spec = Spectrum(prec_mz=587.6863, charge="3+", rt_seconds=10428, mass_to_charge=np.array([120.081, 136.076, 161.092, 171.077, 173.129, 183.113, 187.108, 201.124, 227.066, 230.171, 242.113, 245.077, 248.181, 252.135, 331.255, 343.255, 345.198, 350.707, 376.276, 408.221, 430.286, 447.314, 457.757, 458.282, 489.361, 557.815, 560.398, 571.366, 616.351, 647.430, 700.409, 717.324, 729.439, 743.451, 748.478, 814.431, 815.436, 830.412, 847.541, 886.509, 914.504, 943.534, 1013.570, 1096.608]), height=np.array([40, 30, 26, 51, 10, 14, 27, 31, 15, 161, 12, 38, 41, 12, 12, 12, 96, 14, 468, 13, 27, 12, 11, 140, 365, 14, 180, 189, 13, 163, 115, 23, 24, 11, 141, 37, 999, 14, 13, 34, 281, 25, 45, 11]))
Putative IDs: {"[+229.1629]-DILEDVVTSAIK[+229.1629]": 0.99}
Mods: a TMT 6/10/11-plex tag on the N-terminus and a TMT 6/10/11-plex tag on K12 | Theoretical neutral mass: 1760.0337 Da | Intensity explained: 88% | From protein: Brefeldin A-inhibited guanine nucleotide-exchange protein 2 (ARFGEF2, Q9Y6D5) | Position in protein: 291-302 | Protein's organism: Homo sapiens
Peak assignments: 173.129 (internal VT-CO), 183.113 (internal VT-H2O), 201.124 (internal VT), 227.066 (internal ED-H2O), 230.171 (whole tag), 245.077 (internal ED), 345.198 (b1+), 376.276 (y1+), 430.286 (a2+), 458.282 (b2+), 489.361 (y2+), 560.398 (y3+), 571.366 (b3+), 647.430 (y4+), 700.409 (b4+), 748.478 (y5+), 815.436 (b5+), 847.541 (y6+), 886.509 (a6+), 914.504 (b6+), 1013.570 (b7+), 1096.608 (b8-H2O+)

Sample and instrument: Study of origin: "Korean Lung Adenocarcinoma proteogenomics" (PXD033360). Organism(s): Homo sapiens. Experimental condition: material: lung tissue; clinical group: never-smoker lung adenocarcinoma without EGFR or ALK alteration; extract: tryptic peptides, high-pH reversed-phase fraction, global proteome; fraction: 21. Protease used: trypsin. Recorded with HCD fragmentation (instrument: Q Exactive).